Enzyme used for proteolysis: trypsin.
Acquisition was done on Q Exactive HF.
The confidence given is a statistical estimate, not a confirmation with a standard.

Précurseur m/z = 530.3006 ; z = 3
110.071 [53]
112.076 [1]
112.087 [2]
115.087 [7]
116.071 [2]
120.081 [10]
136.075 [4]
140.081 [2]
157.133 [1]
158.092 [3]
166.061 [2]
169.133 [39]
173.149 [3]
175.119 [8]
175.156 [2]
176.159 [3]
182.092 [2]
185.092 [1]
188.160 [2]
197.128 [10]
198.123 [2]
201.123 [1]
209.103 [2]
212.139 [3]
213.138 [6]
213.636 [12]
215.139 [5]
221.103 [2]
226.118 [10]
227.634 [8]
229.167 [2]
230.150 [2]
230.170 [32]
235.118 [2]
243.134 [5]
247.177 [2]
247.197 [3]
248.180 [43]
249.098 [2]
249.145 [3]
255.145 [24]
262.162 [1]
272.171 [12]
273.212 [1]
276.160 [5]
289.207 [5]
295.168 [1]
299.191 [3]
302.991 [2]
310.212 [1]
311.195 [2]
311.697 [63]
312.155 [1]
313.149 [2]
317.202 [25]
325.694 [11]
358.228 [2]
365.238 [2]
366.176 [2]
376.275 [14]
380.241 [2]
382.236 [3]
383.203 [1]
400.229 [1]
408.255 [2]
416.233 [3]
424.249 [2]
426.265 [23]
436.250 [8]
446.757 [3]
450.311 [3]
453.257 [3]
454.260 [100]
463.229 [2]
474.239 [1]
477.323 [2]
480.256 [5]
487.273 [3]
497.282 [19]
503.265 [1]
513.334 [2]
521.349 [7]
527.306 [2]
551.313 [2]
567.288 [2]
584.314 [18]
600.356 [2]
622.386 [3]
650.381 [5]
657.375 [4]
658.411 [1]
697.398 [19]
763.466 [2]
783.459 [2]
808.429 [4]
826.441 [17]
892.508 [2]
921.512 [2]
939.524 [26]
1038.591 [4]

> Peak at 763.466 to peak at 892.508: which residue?
Measured gap 129.042 versus residue mass 129.043: a match to glutamate (E).

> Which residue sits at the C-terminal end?
It is arginine (R).

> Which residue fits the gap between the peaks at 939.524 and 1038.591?
The gap amounts to 99.067; the matching residue is valine (V) at residue mass 99.068.

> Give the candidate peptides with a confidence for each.
[TMT6plex]-SHPVLELSPQPR
Conf.: 99%

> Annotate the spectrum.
{"110.071": "H immonium", "112.087": "R-NH3 immonium", "158.092": "y1-NH3", "169.133": "internal PV-CO", "175.119": "y1", "185.092": "internal SP", "197.128": "internal PV", "198.123": "internal PQ-CO", "201.123": "internal LS", "215.139": "internal LE-CO", "226.118": "internal PQ", "227.634": "b2++", "230.170": "intact tag", "235.118": "internal HP", "243.134": "internal LE", "249.145": "y4++", "255.145": "y2-NH3", "272.171": "y2", "276.160": "b3++", "289.207": "a1", "310.212": "internal PVL", "313.149": "internal SPQ", "317.202": "b1", "325.694": "b4++", "382.236": "b5++", "383.203": "y3-NH3", "400.229": "y3", "426.265": "a2", "436.250": "b2-H2O", "446.757": "b6++", "454.260": "b2", "480.256": "y4-NH3", "497.282": "y4", "551.313": "b3", "567.288": "y5-NH3", "584.314": "y5", "622.386": "a4", "650.381": "b4", "697.398": "y6", "763.466": "b5", "808.429": "y7-H2O", "826.441": "y7", "892.508": "b6", "921.512": "y8-H2O", "939.524": "y8", "1038.591": "y9"}